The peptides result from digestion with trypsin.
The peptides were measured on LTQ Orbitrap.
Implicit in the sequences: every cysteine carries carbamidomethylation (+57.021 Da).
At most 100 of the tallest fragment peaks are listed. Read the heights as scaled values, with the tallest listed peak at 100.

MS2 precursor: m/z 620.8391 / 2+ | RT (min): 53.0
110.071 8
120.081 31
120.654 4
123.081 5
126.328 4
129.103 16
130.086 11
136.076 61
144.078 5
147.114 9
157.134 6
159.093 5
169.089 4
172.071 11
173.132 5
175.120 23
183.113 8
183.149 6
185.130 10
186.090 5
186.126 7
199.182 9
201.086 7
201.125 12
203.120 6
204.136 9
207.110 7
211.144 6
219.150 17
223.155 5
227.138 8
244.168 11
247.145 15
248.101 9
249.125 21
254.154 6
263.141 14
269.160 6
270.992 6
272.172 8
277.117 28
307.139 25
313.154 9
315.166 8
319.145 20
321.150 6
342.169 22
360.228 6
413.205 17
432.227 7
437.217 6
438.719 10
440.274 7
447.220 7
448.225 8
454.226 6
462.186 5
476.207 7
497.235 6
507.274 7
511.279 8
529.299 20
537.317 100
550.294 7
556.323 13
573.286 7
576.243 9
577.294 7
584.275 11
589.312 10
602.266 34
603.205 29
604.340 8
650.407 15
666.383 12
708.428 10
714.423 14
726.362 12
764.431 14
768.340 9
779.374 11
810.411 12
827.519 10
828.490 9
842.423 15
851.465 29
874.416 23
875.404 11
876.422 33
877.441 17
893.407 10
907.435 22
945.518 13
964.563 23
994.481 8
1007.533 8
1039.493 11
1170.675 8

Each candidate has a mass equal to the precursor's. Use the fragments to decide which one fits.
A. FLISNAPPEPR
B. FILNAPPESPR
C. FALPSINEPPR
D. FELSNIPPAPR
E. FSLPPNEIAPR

(D)
The matched b and y ions number 2 for A, 2 for B, 2 for C, 9 for D and 2 for E.

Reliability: confident
Assigned peaks:
  537.317 y5
  120.081 imm. F
  851.465 y8
  277.117 b2
  175.120 y1
  964.563 y9
  249.125 a2
  650.407 y6
  764.431 y7
  315.166 LSN internal
  272.172 y2
  269.160 y5 2+